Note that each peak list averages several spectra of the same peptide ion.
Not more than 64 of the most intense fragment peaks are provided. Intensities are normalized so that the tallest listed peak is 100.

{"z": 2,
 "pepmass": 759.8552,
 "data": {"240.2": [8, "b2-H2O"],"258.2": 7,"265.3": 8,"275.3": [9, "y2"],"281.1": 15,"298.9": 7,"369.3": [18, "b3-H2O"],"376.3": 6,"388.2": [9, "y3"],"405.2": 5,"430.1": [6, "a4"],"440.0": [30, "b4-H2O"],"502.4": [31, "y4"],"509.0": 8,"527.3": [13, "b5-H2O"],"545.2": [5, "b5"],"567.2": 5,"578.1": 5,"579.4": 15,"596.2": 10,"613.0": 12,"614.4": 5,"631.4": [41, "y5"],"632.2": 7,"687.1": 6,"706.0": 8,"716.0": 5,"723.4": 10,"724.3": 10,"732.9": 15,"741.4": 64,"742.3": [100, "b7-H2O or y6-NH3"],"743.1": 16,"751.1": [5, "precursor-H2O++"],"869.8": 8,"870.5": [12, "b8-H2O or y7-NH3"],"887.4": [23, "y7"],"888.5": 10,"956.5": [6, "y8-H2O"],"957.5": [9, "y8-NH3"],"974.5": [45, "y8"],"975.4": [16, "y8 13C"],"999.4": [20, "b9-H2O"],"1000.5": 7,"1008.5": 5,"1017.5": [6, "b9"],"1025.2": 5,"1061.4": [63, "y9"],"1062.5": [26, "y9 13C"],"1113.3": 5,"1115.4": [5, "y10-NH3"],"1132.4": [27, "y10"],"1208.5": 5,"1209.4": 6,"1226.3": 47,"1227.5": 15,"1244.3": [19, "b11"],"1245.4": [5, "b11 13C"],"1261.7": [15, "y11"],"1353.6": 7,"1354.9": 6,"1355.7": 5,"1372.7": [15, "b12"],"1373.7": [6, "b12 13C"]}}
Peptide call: EQEASSQQENIQK
Confidence: 99%
Other possibilities: n/a
Explained intensity: 61%

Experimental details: Sample source (organism): Schizosaccharomyces pombe. Fragmentation mode: CID. Fragment tolerance: 0.5 m/z.